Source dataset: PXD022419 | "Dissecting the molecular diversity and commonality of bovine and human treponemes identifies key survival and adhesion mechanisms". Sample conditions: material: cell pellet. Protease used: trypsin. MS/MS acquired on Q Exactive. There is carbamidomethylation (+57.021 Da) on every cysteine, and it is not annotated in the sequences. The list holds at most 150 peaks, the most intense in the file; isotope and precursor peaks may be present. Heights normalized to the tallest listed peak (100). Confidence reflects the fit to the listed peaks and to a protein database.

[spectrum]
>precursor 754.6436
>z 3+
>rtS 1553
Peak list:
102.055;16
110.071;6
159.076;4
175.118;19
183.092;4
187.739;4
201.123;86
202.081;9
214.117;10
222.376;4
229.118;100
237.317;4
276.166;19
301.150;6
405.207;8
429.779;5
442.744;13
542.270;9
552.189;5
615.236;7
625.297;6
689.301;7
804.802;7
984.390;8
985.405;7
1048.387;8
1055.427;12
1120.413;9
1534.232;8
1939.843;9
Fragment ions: 102.055 -> E immonium | 110.071 -> H immonium | 159.076 -> internal SA | 175.118 -> y1 | 201.123 -> a2 | 202.081 -> internal NS | 214.117 -> internal VN | 229.118 -> b2 | 276.166 -> y2 | 301.150 -> internal VNS | 405.207 -> y3 | 542.270 -> y4 | 689.301 -> y5 | 1048.387 -> y8
Potential peptides:
* VEVNSAEDGNQAEDDM[Oxidation]HETR - 0.90
Modified residues: oxidation on M16; Chemical formula: C87H136N28O41S; Theoretical neutral mass: 2260.9138 Da; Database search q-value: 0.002; Neutral mass: 2260.909 Da